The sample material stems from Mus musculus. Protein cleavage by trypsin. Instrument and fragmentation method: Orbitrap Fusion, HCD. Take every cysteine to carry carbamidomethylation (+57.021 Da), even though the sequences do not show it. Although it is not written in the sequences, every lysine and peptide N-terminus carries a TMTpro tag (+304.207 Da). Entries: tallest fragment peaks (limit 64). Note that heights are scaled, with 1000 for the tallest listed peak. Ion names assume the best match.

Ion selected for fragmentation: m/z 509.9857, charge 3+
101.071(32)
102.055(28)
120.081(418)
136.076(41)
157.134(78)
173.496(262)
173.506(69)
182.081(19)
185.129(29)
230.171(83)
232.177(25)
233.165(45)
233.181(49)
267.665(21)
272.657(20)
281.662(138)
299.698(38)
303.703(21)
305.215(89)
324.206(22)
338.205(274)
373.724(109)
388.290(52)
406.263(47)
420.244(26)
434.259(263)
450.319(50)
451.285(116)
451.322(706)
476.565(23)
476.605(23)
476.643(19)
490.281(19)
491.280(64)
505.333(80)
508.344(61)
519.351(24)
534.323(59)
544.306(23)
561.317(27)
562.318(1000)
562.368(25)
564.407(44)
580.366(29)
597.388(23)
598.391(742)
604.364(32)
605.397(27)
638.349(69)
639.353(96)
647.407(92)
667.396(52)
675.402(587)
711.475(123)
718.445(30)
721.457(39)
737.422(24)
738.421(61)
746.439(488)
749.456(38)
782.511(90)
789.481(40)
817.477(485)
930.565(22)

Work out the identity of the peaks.
451.322 is y1, 598.391 is y2, 299.698 is y2(2+), 711.475 is y3, 782.511 is y4, 434.259 is b1, 562.318 is b2, 675.402 is b3, 746.439 is b4, 817.477 is b5, 930.565 is b6, 544.306 is b2-H2O, 406.263 is a1, 534.323 is a2, 647.407 is a3, 718.445 is a4, 789.481 is a5, 157.134 is internal-LA-CO, 185.129 is internal-LA, 101.071 is Imm-Q, 102.055 is Imm-E, 120.081 is Imm-F, 305.215 is tag ion

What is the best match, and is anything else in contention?
* EQLAAIFK, very strong